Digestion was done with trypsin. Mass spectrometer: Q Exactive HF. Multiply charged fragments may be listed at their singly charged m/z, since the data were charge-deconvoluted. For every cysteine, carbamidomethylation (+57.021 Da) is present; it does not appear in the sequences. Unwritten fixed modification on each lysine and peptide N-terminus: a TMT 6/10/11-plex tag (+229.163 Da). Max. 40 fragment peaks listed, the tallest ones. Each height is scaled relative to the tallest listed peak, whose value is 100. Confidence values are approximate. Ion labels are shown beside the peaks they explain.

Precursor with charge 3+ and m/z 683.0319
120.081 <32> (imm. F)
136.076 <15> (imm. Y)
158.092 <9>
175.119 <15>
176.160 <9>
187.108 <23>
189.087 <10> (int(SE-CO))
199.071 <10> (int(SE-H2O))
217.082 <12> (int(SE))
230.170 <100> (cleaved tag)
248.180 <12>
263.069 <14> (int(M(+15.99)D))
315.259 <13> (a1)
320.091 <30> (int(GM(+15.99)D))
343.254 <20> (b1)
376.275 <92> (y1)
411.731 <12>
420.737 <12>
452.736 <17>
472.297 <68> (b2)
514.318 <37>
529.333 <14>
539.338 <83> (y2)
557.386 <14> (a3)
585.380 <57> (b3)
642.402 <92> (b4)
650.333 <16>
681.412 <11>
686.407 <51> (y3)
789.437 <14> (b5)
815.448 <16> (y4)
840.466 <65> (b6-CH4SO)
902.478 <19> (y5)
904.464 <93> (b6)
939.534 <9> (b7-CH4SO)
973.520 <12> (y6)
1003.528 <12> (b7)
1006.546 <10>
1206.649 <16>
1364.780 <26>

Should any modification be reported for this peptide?
The answer is yes: oxidation on M5.

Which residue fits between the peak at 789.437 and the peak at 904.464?
Observed difference: 115.027. Matching residue: aspartate (D). Residue mass: 115.027.

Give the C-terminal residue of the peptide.
That is lysine (K).

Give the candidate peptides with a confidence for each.
IEIGM(+15.99)DVAASEFYK (prob. 99%)

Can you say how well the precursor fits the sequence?
The calculated m/z equals 683.0323; accordingly, the error equals -0.5 ppm.